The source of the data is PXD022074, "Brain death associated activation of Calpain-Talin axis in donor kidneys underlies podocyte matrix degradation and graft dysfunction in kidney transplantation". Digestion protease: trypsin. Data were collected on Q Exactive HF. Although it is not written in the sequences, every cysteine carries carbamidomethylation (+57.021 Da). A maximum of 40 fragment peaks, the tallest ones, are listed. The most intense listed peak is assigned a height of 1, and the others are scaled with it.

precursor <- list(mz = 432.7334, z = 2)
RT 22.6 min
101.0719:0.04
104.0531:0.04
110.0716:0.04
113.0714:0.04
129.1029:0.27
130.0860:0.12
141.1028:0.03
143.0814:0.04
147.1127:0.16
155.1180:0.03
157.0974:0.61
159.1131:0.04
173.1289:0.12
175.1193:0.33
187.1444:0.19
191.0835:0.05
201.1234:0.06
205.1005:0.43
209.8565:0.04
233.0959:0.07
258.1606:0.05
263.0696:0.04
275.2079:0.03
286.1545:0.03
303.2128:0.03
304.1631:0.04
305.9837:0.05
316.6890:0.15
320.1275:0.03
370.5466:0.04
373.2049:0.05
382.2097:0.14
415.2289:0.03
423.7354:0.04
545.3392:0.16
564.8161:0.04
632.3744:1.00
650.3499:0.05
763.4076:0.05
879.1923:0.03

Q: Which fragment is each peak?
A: y1 +R at 175.1193, y2 +E at 304.1631, y4 +IK at 545.3392, y5 +S at 632.3744, y5^2 at 316.6890, y6 +M at 763.4076, y6^2 at 382.2097, b2 +TM at 233.0959, b3 +S at 320.1275, y2-H2O at 286.1545, y3-NH3 at 415.2289, y6-H2O^2 at 373.2049, a2 at 205.1005, precursor-H2O^2 at 423.7354, SI-CO internal at 173.1289, SI internal at 201.1234, M immonium at 104.0531

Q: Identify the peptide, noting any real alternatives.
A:
1) TMSIKER	0.98